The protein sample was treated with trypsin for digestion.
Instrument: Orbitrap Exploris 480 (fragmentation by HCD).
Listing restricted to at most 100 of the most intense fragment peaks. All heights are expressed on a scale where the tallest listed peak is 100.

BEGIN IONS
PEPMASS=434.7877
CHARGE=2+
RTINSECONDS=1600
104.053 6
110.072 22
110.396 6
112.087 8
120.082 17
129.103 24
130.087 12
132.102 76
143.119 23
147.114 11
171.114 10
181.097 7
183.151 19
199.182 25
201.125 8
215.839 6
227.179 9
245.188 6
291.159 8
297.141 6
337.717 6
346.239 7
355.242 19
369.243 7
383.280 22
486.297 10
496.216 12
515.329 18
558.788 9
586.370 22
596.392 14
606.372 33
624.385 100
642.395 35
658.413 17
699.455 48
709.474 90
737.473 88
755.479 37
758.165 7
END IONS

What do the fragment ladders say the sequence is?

Neutral precursor mass: 867.561 Da, from m/z 434.7877 at charge 2+.

y series | from C-terminus | start H2O + H+ (19.018):
y1 132.102: +113.084 = L/I
y2 245.188: +113.086 = L/I
y(n) 486.297: +241.109 = an unresolved gap
y(n) 642.395: +156.098 = R
y(n) 755.479: +113.084 = L/I
Mass difference, last y ion to MH+: 113.09 = L/I

Series: b; read from: N-terminus; start: a proton (1.007):
b2 227.179: +226.172 = maybe L/I + L/I
b3 383.280: +156.101 = R
b(n) 624.385: +241.105 = an unresolved gap
b(n) 737.473: +113.088 = L/I
Difference between MH+ less water and the last b ion: 113.08 = L/I

These steps get as far as LLR[241.105 Da]LL, leaving the gaps open. L = Leu or Ile.

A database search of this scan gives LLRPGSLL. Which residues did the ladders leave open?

PGS weighs 241.106, for the gap of 241.105.
The peptide's calculated mass is 867.554 Da.

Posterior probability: 0.98
Peak assignments:
mz,ion
624.385,b6
709.474,a7
737.473,b7
132.102,y1
755.479,y7
642.395,y6
606.372,b6-H2O
199.182,a2
383.280,b3
596.392,a6
486.297,y5
227.179,b2
201.125,SL internal
112.087,Imm-R-NH3
369.243,b7++
245.188,y2